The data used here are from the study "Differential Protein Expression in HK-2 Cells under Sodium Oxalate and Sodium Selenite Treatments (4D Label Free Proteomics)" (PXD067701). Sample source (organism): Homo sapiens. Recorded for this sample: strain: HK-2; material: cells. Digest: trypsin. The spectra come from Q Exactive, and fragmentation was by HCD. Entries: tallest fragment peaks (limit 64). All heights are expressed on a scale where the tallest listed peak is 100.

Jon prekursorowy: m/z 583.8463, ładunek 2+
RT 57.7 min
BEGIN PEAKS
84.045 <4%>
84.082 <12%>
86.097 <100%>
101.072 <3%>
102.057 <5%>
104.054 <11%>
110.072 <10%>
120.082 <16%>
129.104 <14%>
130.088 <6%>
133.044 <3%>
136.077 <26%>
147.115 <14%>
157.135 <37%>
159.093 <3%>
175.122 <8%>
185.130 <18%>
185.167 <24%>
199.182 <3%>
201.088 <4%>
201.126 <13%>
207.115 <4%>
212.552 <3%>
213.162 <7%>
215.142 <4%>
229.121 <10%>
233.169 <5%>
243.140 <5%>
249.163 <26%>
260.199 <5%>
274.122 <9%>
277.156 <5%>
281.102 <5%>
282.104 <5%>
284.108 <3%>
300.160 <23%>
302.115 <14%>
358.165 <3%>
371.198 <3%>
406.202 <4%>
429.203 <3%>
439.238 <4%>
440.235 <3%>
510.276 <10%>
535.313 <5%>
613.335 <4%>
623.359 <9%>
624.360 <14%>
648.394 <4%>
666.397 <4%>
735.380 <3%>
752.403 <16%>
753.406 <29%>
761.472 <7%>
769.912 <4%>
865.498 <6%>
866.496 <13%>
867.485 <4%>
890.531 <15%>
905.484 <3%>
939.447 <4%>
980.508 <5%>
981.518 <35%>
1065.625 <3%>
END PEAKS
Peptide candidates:
  YIEIITSSIK (0.90)
Elemental formula: C54H91N11O17; Mass error: +15.9 ppm; Intensity explained: 37%; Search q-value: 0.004; Source protein: Protein BRICK1 (BRK1, Q8WUW1); Position in protein: 21-30; Taxon: Homo sapiens; Cleavage: one end was not made by the enzyme
Annotation:
y1+: 147.12
y2+: 260.20
y5+: 535.31
y6+: 648.39
y7+: 761.47
y8+: 890.53
b2+: 277.16
b3+: 406.20
y1-H2O+: 129.10
y1-NH3+: 130.09
a2+: 249.16
imm. E-H2O: 84.05
imm. K-NH3: 84.08
imm. L/I: 86.10
imm. E: 102.06
imm. Y: 136.08